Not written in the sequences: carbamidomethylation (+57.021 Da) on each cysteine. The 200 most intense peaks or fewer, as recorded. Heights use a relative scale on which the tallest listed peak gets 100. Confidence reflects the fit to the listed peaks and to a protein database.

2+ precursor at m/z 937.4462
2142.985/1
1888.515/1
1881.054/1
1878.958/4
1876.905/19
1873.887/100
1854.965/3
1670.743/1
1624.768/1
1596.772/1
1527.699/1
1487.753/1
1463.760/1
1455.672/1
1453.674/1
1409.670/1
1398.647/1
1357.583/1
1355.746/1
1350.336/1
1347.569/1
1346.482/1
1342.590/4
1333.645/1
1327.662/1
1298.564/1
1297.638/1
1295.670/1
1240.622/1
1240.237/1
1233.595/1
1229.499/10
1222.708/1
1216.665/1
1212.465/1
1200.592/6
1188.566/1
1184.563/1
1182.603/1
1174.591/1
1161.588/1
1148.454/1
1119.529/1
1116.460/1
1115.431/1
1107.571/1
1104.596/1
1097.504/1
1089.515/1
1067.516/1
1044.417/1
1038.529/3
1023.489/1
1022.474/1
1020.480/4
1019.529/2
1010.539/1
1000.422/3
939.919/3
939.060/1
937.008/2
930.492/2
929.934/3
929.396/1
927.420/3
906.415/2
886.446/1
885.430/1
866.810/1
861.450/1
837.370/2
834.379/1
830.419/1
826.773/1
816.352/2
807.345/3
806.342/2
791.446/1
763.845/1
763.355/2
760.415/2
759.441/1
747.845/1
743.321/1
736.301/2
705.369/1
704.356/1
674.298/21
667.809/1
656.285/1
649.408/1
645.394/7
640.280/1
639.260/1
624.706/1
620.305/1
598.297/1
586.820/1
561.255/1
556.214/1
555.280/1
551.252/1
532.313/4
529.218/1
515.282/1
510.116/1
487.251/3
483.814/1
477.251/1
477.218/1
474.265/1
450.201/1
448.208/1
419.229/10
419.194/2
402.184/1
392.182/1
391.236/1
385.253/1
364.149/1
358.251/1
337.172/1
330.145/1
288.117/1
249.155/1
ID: FGK[+86.0368]IINDYYPEEDGK
Match confidence: 90%
Mods: hydroxyisobutyrylation on K3; Theoretical neutral mass: 1872.8782 Da; Error: -0.2 ppm; Explained intensity: 58%; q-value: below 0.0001; Source protein: Eukaryotic translation initiation factor 3 subunit B (Eif3b, Q8JZQ9); Residues: 203-217
Annotated peaks: 1873.887 (prec) | 674.298 (y6) | 1229.499 (y10) | 419.229 (b3) | 645.394 (b5) | 1200.592 (b9) | 1342.590 (y11) | 532.313 (b4) | 1000.422 (y8) | 1019.529 (b8-H2O) | 837.370 (y7) | 1115.431 (y9) | 759.441 (b6) | 1212.465 (y10-NH3) | 1455.672 (y12) | 448.208 (y4) | 1297.638 (b10) | 515.282 (b4-NH3) | 1182.603 (b9-H2O) | 656.285 (y6-H2O) | 1409.670 (b11-NH3) | 391.236 (a3) | 1670.743 (b13)

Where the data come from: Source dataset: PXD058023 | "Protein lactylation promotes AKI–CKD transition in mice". Organism: Mus musculus. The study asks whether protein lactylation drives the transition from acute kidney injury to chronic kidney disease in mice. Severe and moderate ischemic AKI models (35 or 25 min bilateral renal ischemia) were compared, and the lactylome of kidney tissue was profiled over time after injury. Experimental condition: material: kidney. The protease here was trypsin. Instrument of acquisition: timsTOF Pro. The software merged each recognised isotope cluster into one peak at charge 1.